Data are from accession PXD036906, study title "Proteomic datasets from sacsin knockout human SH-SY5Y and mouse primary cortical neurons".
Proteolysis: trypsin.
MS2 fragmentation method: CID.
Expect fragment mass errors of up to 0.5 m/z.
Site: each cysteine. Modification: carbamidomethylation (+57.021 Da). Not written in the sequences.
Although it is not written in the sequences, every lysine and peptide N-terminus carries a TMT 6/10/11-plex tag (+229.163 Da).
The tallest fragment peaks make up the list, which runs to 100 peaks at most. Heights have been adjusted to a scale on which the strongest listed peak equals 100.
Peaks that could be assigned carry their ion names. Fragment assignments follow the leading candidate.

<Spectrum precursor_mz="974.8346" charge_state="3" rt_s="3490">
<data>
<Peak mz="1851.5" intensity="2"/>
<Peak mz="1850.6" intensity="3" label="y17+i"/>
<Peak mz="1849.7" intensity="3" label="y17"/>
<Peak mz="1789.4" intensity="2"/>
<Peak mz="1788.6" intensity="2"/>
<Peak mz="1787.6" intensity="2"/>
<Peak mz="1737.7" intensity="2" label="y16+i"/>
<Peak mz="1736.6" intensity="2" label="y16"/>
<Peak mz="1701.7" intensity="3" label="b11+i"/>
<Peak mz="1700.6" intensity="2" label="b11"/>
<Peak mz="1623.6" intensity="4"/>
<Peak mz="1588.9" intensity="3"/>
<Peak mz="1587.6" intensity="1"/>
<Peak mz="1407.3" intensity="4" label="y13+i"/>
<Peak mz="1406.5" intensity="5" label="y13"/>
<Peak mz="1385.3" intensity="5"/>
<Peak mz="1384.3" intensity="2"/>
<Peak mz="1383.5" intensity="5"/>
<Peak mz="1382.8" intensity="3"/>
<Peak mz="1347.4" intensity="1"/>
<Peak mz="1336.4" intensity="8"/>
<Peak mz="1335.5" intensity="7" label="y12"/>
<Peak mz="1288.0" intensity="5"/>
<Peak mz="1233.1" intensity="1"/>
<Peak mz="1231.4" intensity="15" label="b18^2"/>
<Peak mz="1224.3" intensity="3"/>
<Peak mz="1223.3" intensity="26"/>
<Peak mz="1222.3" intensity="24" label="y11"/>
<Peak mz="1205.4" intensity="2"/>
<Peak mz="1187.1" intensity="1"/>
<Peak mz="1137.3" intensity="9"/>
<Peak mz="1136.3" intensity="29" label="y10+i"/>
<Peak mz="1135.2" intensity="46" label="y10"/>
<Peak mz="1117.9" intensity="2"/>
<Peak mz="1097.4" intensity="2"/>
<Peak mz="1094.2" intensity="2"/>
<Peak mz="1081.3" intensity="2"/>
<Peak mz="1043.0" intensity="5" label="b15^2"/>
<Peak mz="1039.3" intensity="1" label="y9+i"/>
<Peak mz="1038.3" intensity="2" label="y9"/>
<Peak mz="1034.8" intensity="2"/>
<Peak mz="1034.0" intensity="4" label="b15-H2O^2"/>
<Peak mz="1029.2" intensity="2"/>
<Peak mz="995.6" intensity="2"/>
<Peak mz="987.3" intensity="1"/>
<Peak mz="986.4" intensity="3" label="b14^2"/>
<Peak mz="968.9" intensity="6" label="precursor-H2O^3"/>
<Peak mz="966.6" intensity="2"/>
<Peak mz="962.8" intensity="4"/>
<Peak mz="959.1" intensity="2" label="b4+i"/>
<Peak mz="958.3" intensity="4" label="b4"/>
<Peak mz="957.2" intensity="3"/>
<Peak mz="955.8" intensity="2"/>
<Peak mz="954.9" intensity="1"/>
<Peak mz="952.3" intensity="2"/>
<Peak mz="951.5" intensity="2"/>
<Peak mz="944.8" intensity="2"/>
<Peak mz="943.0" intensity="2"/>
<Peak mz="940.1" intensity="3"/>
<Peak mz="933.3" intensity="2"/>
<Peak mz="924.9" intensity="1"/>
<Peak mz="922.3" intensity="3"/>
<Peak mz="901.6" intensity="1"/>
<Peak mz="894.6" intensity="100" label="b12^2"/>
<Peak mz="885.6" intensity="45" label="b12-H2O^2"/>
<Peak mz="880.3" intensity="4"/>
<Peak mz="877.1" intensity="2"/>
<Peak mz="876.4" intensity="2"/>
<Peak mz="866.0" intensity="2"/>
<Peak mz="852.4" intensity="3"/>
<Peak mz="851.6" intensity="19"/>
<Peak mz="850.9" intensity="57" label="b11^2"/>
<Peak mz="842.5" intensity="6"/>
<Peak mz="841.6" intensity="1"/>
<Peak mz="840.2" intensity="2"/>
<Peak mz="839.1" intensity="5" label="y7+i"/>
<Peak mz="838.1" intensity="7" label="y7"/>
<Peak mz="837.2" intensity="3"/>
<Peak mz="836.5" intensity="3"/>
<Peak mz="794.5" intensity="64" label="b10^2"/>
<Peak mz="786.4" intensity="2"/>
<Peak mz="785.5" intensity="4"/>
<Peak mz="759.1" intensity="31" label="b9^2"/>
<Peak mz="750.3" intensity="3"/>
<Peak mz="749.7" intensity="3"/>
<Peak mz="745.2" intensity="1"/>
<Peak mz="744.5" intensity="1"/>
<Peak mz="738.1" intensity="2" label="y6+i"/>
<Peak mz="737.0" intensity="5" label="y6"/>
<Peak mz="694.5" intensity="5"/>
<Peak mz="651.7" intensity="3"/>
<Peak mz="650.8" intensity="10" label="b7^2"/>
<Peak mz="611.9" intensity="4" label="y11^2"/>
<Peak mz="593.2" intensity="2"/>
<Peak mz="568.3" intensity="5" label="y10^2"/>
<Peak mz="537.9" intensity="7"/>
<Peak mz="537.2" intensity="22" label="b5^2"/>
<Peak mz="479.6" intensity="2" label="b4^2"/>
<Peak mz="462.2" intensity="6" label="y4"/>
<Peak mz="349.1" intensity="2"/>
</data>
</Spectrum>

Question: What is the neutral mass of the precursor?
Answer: Mass (neutral) 2921.482 Da, computed as (m/z − 1.00728) × 3.

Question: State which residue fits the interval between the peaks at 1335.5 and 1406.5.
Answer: Measured gap 71.0 versus residue mass 71.0: a match to alanine (A).

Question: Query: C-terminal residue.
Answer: R = arginine.

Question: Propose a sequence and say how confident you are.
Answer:
1. NKQEDLNSEALSPSITCDLSSR | 0.99